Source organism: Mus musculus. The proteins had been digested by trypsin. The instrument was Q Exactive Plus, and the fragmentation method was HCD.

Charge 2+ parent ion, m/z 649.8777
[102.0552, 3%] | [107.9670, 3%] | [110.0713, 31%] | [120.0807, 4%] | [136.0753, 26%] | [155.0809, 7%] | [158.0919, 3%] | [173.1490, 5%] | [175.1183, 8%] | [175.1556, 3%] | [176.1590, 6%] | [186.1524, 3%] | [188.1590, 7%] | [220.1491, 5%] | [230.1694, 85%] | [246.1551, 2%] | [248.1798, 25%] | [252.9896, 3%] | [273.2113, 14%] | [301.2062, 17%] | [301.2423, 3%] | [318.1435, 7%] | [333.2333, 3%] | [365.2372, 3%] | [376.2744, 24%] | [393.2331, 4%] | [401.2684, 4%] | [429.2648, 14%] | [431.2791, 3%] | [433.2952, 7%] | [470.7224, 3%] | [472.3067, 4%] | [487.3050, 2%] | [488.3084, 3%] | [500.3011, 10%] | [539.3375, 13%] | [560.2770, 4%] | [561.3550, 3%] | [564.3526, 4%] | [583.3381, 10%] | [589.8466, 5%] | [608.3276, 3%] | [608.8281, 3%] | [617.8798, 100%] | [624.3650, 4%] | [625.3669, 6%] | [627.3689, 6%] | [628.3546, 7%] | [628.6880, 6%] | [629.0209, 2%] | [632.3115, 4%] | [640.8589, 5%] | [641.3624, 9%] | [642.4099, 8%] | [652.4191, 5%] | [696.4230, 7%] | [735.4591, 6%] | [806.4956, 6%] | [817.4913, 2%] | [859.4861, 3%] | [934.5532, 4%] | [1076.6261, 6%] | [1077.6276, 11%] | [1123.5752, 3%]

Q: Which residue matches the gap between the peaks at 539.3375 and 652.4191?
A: The gap amounts to 113.0816; the matching residue is leucine or isoleucine (L/I) at residue mass 113.0841.

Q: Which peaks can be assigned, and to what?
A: {"y1 +K[+229.1629]": 376.2744, "y2 +Y": 539.3375, "y3 +I": 652.4191, "b1 +[+229.1629]-A": 301.2062, "b2 +Q": 429.2648, "b3 +A": 500.3011, "y4-CH4SO": 735.4591, "y5-CH4SO": 806.4956, "y6-CH4SO": 934.5532, "b4-CH4SO": 583.3381, "b5-CH4SO": 696.4230, "b6-CH4SO": 859.4861, "a1": 273.2113, "a2": 401.2684, "a3": 472.3067, "prec-CH4SO(2+)": 617.8798, "prec-NH3(2+)": 641.3624, "Imm-Y": 136.0753, "tag ion": 230.1694}

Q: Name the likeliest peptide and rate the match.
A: [+229.1629]-AQAM[+15.9949]IYK[+229.1629] (prob. 98%)

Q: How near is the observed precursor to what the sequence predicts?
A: Calc. m/z 649.8808, error -4.7 ppm.

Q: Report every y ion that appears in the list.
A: y1, y2 and y3.

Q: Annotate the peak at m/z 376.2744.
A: mz=376.2744; ion=y1; description=the last residue (K), charge 1+

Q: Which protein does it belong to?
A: HECT-type E3 ubiquitin transferase (Herc1, E9PZP8), residues 2590 to 2596.